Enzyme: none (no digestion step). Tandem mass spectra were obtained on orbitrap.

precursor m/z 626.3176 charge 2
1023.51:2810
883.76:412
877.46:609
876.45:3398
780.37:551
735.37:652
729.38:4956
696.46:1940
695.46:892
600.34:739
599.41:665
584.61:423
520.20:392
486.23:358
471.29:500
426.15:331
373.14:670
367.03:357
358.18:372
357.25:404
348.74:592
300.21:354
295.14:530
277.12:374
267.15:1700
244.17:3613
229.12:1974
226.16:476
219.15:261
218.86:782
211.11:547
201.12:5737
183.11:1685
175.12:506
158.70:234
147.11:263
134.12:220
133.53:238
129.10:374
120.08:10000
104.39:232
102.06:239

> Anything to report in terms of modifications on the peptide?
No, there is none to report.

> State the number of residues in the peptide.
Residues: 10.

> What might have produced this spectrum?
EVFFEENLPK
How sure: high

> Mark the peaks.
y1 at 147.11, y2 at 244.17, y3 at 357.25, y4 at 471.29, y5 at 600.34, y6 at 729.38, y7 at 876.45, y8 at 1023.51, b2 at 229.12, y1-H2O at 129.10, y2-H2O at 226.16, b2-H2O at 211.11, b3-H2O at 358.18, a1 at 102.06, a2 at 201.12, int. FF-CO at 267.15, int. FE at 277.12, int. FF at 295.14, int. FEEN at 520.20, immonium F at 120.08

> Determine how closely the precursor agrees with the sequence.
The theoretical m/z is 626.3164, which gives an error of +1.9 ppm.

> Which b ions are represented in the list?
b2.

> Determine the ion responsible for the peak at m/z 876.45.
m/z 876.45, ion y7, the last 7 residues (FEENLPK), charge 1+.

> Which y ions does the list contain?
y1, y2, y3, y4, y5, y6, y7 and y8.